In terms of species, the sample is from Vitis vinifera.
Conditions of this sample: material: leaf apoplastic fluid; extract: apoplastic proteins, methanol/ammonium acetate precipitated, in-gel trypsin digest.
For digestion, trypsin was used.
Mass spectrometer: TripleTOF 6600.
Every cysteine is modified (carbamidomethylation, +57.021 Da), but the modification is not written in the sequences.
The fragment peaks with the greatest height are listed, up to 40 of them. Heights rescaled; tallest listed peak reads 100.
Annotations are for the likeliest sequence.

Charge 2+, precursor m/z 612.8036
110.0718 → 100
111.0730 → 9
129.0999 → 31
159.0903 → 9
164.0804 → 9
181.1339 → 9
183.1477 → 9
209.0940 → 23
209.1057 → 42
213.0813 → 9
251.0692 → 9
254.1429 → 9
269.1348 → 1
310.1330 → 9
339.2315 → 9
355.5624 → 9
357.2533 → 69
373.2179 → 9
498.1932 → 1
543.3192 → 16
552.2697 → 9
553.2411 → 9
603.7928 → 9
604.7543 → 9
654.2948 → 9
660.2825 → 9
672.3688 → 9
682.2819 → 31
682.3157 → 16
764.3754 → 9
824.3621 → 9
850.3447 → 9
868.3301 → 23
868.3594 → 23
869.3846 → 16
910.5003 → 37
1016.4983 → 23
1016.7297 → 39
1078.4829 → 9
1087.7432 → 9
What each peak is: y3 +PLK 357.2533, y4 +W 543.3192, y5 +E 672.3688, y8 +TNE 1016.4983, b2 +HA 209.1057, b5 +TNE 553.2411, b6 +E 682.2819, b7 +W 868.3594, b9 +PL 1078.4829, y1-H2O 129.0999, b7-H2O 850.3447, a6 654.2948, parent-H2O(2+) 603.7928, Imm-H 110.0718, Imm-W 159.0903, Imm-H+i 111.0730
Call: HATNEEWPLK (confidence 99%)
Elemental formula: C55H81N15O17 | Monoisotopic mass: 1223.5935 Da | Share of listed intensity explained: 58% | Backbone bonds with an ion: 5 of 9 | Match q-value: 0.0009 | Neutral mass: 1223.593 Da